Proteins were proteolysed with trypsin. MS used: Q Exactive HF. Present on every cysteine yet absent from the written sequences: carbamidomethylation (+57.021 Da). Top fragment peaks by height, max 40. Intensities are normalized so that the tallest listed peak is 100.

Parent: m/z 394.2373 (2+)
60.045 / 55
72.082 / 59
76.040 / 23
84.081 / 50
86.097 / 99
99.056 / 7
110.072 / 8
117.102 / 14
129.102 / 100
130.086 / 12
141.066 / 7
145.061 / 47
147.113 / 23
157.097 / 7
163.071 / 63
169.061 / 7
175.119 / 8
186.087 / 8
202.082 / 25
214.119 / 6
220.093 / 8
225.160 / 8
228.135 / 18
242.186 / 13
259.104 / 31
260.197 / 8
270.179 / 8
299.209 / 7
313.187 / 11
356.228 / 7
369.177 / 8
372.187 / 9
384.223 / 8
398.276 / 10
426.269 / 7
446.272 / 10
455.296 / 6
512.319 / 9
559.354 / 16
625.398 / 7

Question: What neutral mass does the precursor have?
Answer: 786.460 Da, which is the difference m/z − 1.00728 multiplied by 2.

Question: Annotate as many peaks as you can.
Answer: 76.040: y1 +G | 163.071: y2 +S | 220.093: y3 +G | 242.186: b2 +LK | 299.209: b3 +G | 398.276: b4 +V | 625.398: b7 +LGG | 145.061: y2-H2O | 202.082: y3-H2O | 259.104: y4-H2O | 372.187: y5-H2O | 225.160: b2-NH3 | 129.102: int(GV-CO) | 157.097: int(GV) | 228.135: int(LGG) | 270.179: int(GVL) | 60.045: S immonium | 72.082: V immonium | 84.081: K-NH3 immonium | 86.097: L/I immonium

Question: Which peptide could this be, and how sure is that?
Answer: LKGVLGGSG (prob. 0.99)

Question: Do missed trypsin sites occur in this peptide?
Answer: 1 left uncut: after K2.

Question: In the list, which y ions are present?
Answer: y1, y2 and y3.